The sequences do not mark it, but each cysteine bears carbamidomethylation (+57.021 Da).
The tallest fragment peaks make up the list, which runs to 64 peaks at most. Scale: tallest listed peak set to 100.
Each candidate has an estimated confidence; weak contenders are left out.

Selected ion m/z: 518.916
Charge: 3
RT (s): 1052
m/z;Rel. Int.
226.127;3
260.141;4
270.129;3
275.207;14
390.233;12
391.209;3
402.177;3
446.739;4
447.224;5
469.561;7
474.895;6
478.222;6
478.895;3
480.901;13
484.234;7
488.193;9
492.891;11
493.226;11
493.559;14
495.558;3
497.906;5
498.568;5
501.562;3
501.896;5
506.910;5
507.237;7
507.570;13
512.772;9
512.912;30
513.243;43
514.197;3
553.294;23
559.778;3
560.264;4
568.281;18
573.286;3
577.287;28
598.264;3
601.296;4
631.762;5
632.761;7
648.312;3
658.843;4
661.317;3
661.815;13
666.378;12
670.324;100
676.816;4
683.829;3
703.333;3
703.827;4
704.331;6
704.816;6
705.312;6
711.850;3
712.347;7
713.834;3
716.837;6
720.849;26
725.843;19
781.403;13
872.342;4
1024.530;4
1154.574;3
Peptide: NTWEDKDLYDKK (high, 99%)
Monoisotopic mass: 1553.7362 Da
Share of listed intensity explained: 67%
Bond coverage: 10 of 11
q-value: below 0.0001
Observed mass: 1553.726 Da
Residues whose order the peaks leave open: D5-K6
Peak annotations:
275.207 → y2+
390.233 → y3+
391.209 → y6++
402.177 → b3+
446.739 → y7-NH3++
480.901 → y11+++
488.193 → internal-EDKD
512.772 → y8++
512.912 → precursor-H2O+++
513.243 → precursor-NH3+++
514.197 → b4-NH3+
553.294 → y4+
568.281 → y9-H2O++
577.287 → y9++
631.762 → b10-H2O++
661.317 → y10-H2O++
661.815 → y10-NH3++
666.378 → y5+
670.324 → y10++
704.816 → b11++
705.312 → b11++ 13C
711.850 → y11-H2O++
712.347 → y11-NH3++
720.849 → y11++
781.403 → y6+
872.342 → b7-NH3+
1024.530 → y8+

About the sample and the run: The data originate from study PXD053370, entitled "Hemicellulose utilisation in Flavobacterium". The origin of the sample is Flavobacterium sp. F52. Experimental condition: material: whole cells; medium: minimal A medium with glucose. Proteins were proteolysed with trypsin. The instrument used was Orbitrap Fusion.